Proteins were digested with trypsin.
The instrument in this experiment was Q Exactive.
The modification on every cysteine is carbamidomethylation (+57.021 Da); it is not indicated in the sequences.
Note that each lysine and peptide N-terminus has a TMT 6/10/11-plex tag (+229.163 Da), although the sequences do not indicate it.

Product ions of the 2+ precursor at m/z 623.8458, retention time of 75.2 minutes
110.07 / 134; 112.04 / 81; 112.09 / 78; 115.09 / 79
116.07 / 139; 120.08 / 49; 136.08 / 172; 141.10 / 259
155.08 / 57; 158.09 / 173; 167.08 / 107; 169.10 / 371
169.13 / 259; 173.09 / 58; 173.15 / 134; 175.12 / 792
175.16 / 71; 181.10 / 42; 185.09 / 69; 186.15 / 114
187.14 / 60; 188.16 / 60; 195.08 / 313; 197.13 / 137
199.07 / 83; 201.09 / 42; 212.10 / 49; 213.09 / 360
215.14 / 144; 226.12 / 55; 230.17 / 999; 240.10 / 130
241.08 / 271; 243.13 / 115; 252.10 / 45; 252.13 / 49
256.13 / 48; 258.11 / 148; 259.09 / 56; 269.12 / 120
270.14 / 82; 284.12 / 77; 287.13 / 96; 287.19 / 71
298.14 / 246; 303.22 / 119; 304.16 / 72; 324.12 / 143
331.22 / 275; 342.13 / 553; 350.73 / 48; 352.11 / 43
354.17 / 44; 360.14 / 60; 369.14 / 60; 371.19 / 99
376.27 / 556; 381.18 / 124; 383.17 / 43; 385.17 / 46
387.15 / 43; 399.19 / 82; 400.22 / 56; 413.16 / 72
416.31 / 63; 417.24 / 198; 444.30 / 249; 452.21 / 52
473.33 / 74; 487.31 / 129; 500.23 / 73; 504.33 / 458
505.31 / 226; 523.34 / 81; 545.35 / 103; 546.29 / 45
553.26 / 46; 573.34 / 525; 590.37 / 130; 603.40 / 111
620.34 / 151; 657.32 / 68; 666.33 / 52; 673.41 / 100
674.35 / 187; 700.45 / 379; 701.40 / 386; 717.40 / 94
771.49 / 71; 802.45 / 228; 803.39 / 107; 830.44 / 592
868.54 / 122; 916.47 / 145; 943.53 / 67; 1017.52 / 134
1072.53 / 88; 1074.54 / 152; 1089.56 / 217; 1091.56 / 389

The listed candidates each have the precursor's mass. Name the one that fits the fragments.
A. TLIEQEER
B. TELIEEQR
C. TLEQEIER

Answer: C (TLEQEIER).

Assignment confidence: 99%
What each peak is: immonium R-NH3 = 112.09, y1-NH3 = 158.09, y1 = 175.12, tag ion = 230.17, y2-NH3 = 287.13, a1 = 303.22, y2 = 304.16, b1 = 331.22, int EQE-H2O = 369.14, int LEQ = 371.19, int EQE = 387.15, y3-NH3 = 400.22, a2 = 416.31, y3 = 417.24, b2 = 444.30, int LEQE = 500.23, a3 = 545.35, y4 = 546.29, b3 = 573.34, y5-NH3 = 657.32, a4 = 673.41, y5 = 674.35, b4 = 701.40, a5 = 802.45, y6 = 803.39, b5 = 830.44, y7 = 916.47, b6 = 943.53